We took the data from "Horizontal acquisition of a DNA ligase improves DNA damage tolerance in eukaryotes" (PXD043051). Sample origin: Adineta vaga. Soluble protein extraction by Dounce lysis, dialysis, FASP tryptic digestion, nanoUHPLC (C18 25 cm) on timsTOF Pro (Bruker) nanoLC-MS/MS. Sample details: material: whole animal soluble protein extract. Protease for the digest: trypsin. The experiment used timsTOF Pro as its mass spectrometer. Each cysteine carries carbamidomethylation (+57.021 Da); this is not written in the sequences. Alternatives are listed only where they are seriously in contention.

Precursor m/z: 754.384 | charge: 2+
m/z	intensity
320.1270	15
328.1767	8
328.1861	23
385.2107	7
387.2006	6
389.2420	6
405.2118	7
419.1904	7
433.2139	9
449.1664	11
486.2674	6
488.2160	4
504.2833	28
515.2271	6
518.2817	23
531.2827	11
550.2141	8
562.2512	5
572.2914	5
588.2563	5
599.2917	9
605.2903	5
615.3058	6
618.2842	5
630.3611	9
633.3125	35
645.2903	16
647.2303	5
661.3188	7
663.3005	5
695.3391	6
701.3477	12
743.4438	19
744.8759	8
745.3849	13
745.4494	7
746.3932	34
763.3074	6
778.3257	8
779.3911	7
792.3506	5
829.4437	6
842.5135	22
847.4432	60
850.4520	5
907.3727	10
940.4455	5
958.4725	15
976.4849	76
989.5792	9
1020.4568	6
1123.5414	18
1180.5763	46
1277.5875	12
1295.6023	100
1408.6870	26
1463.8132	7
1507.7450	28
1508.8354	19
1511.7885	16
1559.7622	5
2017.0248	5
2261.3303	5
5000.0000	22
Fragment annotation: y3 +LEK = 389.2420 | y4 +E = 518.2817 | y5 +D = 633.3125 | y6 +L = 746.3932 | y7 +T = 847.4432 | y8 +E = 976.4849 | y9 +F = 1123.5414 | y10 +G = 1180.5763 | y11 +D = 1295.6023 | y12 +I = 1408.6870 | b3 +VID = 328.1861 | b4 +G = 385.2107 | b6 +FE = 661.3188 | y5-H2O = 615.3058 | y7-H2O = 829.4437 | y8-H2O = 958.4725 | y11-H2O = 1277.5875 | p-H2O^2 = 745.3849 | internal DGF = 320.1270 | internal DGFE = 449.1664
Match: VIDGFETLDELEK
Certainty: 99%
Intensity explained: 57%
Bond coverage: 10 of 12
Neutral mass: 1506.753 Da
Residues the ladder does not order: L11-K13